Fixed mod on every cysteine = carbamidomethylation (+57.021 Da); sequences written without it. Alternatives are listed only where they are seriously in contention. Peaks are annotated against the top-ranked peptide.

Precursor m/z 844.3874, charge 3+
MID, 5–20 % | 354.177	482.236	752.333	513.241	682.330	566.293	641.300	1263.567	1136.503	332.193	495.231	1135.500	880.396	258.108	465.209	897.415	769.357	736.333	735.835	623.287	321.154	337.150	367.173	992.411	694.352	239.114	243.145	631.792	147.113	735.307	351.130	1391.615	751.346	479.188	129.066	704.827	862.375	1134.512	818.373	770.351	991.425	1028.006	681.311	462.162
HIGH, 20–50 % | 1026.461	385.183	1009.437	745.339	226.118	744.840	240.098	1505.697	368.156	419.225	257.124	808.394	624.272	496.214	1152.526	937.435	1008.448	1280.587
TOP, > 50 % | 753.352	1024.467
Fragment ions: 147.113 [y1+ +K]; 332.193 [y3+ +GQ]; 419.225 [y4+ +S]; 566.293 [y5+ +F]; 694.352 [y6+ +Q]; 808.394 [y7+ +N]; 937.435 [y8+ +E]; 1024.467 [y9+ +S]; 1152.526 [y10+ +Q]; 1280.587 [y11+ +Q]; 704.827 [y12++ +Q]; 1505.697 [y13+ +P]; 753.352 [y13++]; 257.124 [b2+ +QQ]; 385.183 [b3+ +Q]; 513.241 [b4+ +Q]; 641.300 [b5+ +Q]; 769.357 [b6+ +Q]; 897.415 [b7+ +Q]; 1026.461 [b8+ +E]; 1134.512 [y10-H2O+]; 1135.500 [y10-NH3+]; 1263.567 [y11-NH3+]; 631.792 [y11-H2O++]; 1391.615 [y12-NH3+]; 744.840 [y13-NH3++]; 239.114 [b2-H2O+]; 240.098 [b2-NH3+]; 367.173 [b3-H2O+]; 368.156 [b3-NH3+]; 495.231 [b4-H2O+]; 496.214 [b4-NH3+]; 623.287 [b5-H2O+]; 624.272 [b5-NH3+]; 751.346 [b6-H2O+]; 752.333 [b6-NH3+]; 880.396 [b7-NH3+]; 1008.448 [b8-H2O+]; 1009.437 [b8-NH3+]; 226.118 [internal PQ]; 258.108 [internal QE]; 354.177 [internal PQQ]; 482.236 [internal PQQQ]; 745.339 [y13-NH3++ iso1]; 1136.503 [y10-NH3+ iso1]
Call: QQQQQQQEPQQQSENQFSGQK
How sure: high
Modified residues: none; Calculated monoisotopic mass: 2530.1433 Da; Share of listed intensity explained: 87%; Cleavages seen: 18 of 20; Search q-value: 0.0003; Source protein: Ras-like protein 1 (RAS1, Q59XU5)

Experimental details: This sample is of Candida albicans origin. Sample conditions: strain: SC5314; material: biofilm-derived extracellular vesicles; medium: RPMI 1640 with HEPES; time: 48 h biofilm growth. The proteins were cleaved with trypsin. Note that the instrument was Q Exactive HF.